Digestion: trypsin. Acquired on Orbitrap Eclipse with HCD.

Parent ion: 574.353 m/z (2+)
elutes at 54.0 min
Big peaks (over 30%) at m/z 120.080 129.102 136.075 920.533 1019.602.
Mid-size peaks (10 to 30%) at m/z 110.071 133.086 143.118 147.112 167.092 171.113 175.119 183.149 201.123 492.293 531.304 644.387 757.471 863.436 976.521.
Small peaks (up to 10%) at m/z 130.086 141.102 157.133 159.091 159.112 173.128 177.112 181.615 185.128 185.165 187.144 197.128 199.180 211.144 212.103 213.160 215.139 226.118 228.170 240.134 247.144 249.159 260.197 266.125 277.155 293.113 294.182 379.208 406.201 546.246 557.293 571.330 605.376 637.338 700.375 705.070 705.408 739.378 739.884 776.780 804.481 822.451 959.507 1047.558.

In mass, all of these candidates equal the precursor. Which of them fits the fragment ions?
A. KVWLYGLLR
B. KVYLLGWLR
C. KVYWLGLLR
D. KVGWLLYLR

Chosen: B (KVYLLGWLR). The counts of b and y ions that match are 4 for A, 7 for B, 5 for C and 4 for D.

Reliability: near certain
Assignments:
136.075,imm Y
159.091,imm W
175.119,y(1)
211.144,b(2)-NH3
228.170,b(2)
531.304,y(4)
644.387,y(5)
757.471,y(6)
920.533,y(7)
1019.602,y(8)